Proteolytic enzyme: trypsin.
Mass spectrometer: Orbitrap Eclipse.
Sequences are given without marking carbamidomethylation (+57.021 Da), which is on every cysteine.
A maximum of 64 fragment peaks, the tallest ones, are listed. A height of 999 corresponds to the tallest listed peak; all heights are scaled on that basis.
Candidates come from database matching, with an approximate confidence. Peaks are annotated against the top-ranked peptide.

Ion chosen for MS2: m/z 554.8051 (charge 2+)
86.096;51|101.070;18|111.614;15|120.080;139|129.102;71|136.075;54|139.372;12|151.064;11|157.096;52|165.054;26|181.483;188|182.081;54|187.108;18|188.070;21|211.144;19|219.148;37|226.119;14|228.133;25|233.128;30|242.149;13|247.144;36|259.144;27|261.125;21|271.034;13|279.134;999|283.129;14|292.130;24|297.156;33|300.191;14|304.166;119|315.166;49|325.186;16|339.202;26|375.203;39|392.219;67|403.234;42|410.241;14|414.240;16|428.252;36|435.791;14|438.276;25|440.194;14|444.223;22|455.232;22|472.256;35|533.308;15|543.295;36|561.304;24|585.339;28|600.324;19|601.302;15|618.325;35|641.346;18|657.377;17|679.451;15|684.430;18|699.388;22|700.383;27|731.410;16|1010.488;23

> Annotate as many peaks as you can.
ion	m/z
y1	182.081
y2	279.134
y3	392.219
b2	157.096
b3	304.166
b4	403.234
b6	618.325
y2-H2O	261.125
b6-NH3	601.302
b7-H2O	699.388
a2	129.102
int SV	187.108
int LP	211.144
int VF-CO	219.148
int VQ	228.133
int VF	247.144
int VQS-H2O	297.156
int SVL	300.191
int VQS	315.166
int FVQ	375.203
int QSVL	428.252
imm. L/I	86.096
imm. Q	101.070
imm. F	120.080
imm. Y	136.075

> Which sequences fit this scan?
GVFVQSVLPY [firm, 99%]

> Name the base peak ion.
m/z 279.134 represents y2, namely the last 2 residues (PY), charge 1+.